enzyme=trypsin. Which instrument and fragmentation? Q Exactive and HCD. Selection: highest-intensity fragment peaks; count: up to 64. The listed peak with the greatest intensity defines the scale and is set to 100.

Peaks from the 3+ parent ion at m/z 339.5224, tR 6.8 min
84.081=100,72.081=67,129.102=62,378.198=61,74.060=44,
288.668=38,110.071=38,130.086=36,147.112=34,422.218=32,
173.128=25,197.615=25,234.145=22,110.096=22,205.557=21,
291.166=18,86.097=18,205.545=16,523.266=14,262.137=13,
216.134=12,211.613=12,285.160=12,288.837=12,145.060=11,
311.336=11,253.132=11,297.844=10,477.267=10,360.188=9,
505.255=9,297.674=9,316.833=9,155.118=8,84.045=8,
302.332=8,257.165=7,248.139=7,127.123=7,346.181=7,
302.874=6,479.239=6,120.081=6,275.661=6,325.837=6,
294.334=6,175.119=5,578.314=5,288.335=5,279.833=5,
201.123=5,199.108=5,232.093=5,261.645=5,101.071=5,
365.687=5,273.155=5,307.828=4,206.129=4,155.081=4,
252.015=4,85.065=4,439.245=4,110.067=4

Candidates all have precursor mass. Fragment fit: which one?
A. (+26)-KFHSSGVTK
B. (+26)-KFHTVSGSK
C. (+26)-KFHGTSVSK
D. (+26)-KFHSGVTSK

Candidate B. b and y ion matches: 5 for A, 9 for B, 6 for C and 6 for D.

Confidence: very likely, 85%
Annotation:
- 84.081: imm(K-NH3)
- 72.081: imm(V)
- 129.102: y1-H2O
- 378.198: y4
- 74.060: y1^2+
- 110.071: imm(H)
- 130.086: y1-NH3
- 147.112: y1
- 422.218: b3-NH3
- 173.128: int(TV-CO)
- 234.145: y2
- 291.166: y3
- 523.266: b4-NH3
- 262.137: b4-NH3^2+
- 216.134: y2-H2O
- 211.613: b3-NH3^2+
- 285.160: b2-NH3
- 145.060: int(SG)
- 477.267: y5
- 360.188: y4-H2O
- 155.118: b1
- 127.123: a1
- 120.081: imm(F)
- 578.314: y6
- 201.123: int(TV)
- 232.093: int(SGS)
- 261.645: b4-H2O^2+
- 273.155: y3-H2O
- 439.245: b3